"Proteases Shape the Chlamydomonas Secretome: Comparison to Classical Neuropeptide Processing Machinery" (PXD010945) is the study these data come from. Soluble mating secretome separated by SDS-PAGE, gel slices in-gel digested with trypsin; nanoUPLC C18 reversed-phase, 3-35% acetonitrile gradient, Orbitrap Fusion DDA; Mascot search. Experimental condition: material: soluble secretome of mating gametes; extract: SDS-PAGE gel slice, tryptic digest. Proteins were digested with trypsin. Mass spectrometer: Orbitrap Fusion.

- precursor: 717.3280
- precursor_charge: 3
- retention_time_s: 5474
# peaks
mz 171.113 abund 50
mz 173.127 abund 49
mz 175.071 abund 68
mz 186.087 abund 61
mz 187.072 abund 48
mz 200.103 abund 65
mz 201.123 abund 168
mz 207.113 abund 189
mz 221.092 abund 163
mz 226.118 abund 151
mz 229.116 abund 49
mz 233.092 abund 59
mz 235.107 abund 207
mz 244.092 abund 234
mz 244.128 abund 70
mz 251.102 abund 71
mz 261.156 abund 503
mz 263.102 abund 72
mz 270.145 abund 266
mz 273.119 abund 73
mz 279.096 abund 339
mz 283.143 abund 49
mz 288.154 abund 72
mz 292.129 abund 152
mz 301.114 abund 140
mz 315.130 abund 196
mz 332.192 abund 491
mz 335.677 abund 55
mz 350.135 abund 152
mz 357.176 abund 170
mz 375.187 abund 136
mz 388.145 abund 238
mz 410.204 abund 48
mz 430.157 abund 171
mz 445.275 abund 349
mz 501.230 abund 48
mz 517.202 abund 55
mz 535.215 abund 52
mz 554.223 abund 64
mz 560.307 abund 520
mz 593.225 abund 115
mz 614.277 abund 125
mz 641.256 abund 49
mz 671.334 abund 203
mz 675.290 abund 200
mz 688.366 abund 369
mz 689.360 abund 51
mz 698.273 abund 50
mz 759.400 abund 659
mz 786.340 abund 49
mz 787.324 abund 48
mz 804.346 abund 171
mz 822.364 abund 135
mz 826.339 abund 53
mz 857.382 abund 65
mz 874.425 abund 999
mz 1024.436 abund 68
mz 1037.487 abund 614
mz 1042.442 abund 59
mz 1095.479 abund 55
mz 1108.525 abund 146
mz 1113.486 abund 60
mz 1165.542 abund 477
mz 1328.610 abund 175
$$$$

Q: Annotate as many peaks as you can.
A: 173.127 [internal-SI-CO] | 175.071 [b2] | 186.087 [internal-GQ] | 187.072 [internal-DA] | 200.103 [internal-AQ] | 201.123 [internal-SI] | 207.113 [internal-AY-CO] | 221.092 [internal-YG] | 229.116 [internal-DL] | 235.107 [internal-AY] | 244.092 [internal-QD] | 244.128 [y2-NH3] | 251.102 [internal-YD-CO] | 261.156 [y2] | 263.102 [internal-DF] | 270.145 [b3-H2O] | 273.119 [internal-SGQ] | 279.096 [internal-YD] | 288.154 [b3] | 292.129 [internal-YGA] | 301.114 [internal-GQD] | 315.130 [internal-DAQ] | 332.192 [y3] | 335.677 [y6-H2O++] | 350.135 [internal-AYD] | 357.176 [b4-H2O] | 375.187 [b4] | 388.145 [internal-SGQD] | 430.157 [internal-DAQD] | 445.275 [y4] | 554.223 [internal-QDFY] | 560.307 [y5] | 671.334 [y6-NH3] | 675.290 [b7] | 688.366 [y6] | 759.400 [y7] | 804.346 [b8-H2O] | 822.364 [b8] | 874.425 [y8] | 1024.436 [b10-H2O] | 1037.487 [y9] | 1042.442 [b10] | 1095.479 [b11-H2O] | 1108.525 [y10] | 1113.486 [b11] | 1165.542 [y11] | 1328.610 [y12]

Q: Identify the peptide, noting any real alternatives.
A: SSISGQDFYGAYDAQDLANK, 0.99

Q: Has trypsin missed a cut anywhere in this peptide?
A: No site was missed.

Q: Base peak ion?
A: m/z 874.425, ion y8, the last 8 residues (DAQDLANK), charge 1+.

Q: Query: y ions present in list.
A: y2, y3, y4, y5, y6, y7, y8, y9, y10, y11 and y12.